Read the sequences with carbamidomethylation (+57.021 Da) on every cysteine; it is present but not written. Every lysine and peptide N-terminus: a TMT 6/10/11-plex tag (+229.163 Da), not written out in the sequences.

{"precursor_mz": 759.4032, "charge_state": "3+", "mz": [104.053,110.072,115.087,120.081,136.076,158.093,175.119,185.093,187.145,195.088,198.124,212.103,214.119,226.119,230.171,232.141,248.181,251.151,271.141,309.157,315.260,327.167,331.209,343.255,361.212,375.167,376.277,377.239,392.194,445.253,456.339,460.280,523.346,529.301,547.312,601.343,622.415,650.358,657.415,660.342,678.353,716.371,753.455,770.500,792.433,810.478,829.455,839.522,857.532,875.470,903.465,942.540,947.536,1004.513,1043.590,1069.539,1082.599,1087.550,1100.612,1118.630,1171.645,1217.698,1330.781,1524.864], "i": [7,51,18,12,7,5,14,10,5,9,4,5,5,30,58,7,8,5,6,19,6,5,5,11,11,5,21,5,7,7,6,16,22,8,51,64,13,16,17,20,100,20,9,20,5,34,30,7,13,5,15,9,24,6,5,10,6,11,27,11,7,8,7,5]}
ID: MVSMPQTTAGTILDGVNVGR [0.99]
Chemical formula: C93[13C]4H167N26[15N]O31S2
Mass error: +0.5 ppm
Bonds covered: 17 of 19
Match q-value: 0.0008
From protein: Supervillin (SVIL, O95425)
Protein positions: 1715-1734
Organism: Homo sapiens
Order taken from the database: P5-Q6, G15-V16
Peak identities: {"104.053": "imm(M)", "158.093": "y1-NH3", "175.119": "y1", "198.124": "internal PQ-CO", "214.119": "internal VN", "226.119": "internal PQ", "230.171": "whole tag", "232.141": "y2", "271.141": "internal GVN", "309.157": "internal PQT-H2O", "327.167": "internal PQT", "331.209": "y3", "361.212": "b1", "445.253": "y4", "460.280": "b2", "529.301": "b3-H2O", "547.312": "b3", "601.343": "y6", "650.358": "a4", "660.342": "b4-H2O", "678.353": "b4", "716.371": "y7", "829.455": "y8", "875.470": "a6", "903.465": "b6", "942.540": "y9", "1004.513": "b7", "1043.590": "y10", "1082.599": "y11-H2O", "1087.550": "b8-H2O", "1100.612": "y11", "1171.645": "y12"}

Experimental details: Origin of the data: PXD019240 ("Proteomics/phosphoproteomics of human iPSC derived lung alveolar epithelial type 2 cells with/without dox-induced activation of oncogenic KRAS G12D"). The material is from Homo sapiens. The sample: strain: iPSC line with NKX2-1 GFP and SFTPC tdTomato reporters; material: iPSC-derived alveolar epithelial type 2 cells; genotype: doxycycline-inducible KRAS G12D in AAVS1; extract: whole proteome; tmt mix: doxycycline vs vehicle. Proteins were cut into peptides with trypsin. Recorded on Q Exactive HF-X. Processing: isotope clusters collapsed and converted to charge 1; other peaks left as measured.